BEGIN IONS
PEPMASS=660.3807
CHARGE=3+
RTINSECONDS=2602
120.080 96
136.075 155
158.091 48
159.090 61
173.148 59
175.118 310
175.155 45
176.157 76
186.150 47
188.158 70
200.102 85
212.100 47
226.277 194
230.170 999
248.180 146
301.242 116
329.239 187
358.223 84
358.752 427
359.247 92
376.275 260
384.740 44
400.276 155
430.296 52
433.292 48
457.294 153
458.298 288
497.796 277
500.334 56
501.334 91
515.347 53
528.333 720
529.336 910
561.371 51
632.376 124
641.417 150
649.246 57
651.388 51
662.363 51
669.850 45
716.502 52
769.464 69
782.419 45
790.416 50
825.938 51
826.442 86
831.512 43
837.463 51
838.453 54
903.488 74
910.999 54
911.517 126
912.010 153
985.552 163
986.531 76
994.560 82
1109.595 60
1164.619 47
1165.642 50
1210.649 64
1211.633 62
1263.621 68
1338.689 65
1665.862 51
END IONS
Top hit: [TMT6plex]-VAQLQTDYDALK[TMT6plex]R
Posterior probability: 0.99
PTMs: a TMT 6/10/11-plex tag on the N-terminus and a TMT 6/10/11-plex tag on K12
Chemical formula: C82[13C]8H149N21[15N]2O26
Calculated monoisotopic mass: 1978.1253 Da
From protein: Centrosomal protein of 135 kDa (CEP135, Q66GS9)
Position in protein: 1086-1098
Organism: Homo sapiens
Explained peaks: 136.075 is imm(Y); 158.091 is y1-NH3; 175.118 is y1; 230.170 is intact tag; 301.242 is a1; 329.239 is b1; 358.752 is y4^2; 400.276 is b2; 497.796 is y6^2; 500.334 is a3; 515.347 is y2-NH3; 528.333 is b3; 641.417 is b4; 716.502 is y4; 769.464 is b5; 825.938 is y12^2; 826.442 is y12^2 iso1; 831.512 is y5; 985.552 is b7; 1109.595 is y7; 1210.649 is y8; 1263.621 is b9

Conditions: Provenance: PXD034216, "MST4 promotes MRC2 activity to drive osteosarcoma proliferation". The sample was prepared from Homo sapiens. Conditions of this sample: strain: SaOS-2; material: osteosarcoma cells; tmt mix: MST4 overexpression and empty vector control, three replicates each. The protease used was trypsin. MS instrument: Orbitrap Fusion | fragmentation: HCD.